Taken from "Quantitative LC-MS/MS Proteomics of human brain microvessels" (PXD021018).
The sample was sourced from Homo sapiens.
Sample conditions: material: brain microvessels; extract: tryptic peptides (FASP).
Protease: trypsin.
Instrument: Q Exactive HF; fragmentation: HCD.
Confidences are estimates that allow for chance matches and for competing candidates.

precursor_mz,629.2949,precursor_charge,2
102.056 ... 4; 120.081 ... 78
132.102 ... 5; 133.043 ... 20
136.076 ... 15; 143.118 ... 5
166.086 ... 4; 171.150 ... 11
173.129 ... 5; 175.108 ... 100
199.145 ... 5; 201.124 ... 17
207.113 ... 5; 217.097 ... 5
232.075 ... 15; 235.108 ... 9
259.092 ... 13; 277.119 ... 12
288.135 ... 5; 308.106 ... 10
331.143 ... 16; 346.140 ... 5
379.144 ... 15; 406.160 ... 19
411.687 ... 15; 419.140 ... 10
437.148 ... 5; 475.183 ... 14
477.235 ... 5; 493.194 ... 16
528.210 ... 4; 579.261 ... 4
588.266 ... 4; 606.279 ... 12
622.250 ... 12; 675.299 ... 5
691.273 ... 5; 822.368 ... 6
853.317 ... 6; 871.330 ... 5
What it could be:
  ISFEEFC(cam)AVVG (moderate, 75%)
Observed mass: 1256.575 Da
Matched peaks:
| m/z | ion |
|---|---|
| 102.056 | immonium E |
| 120.081 | immonium F |
| 133.043 | immonium C(cam) |
| 171.150 | int(VV-28) |
| 173.129 | a2 |
| 175.108 | y2 |
| 199.145 | int(VV) |
| 201.124 | b2 |
| 207.113 | int(SF-28) |
| 217.097 | int(SF-18) |
| 232.075 | int(C(cam)A) |
| 235.108 | int(SF) |
| 259.092 | int(EE) |
| 277.119 | int(FE) |
| 308.106 | int(FC(cam)) |
| 331.143 | int(C(cam)AV) |
| 379.144 | int(FC(cam)A) |
| 406.160 | int(FEE) |
| 419.140 | int(EFC(cam)-18) |
| 437.148 | int(EFC(cam)) |
| 477.235 | b4 |
| 493.194 | int(SFEE) |
| 588.266 | b5-18 |
| 606.279 | b5 |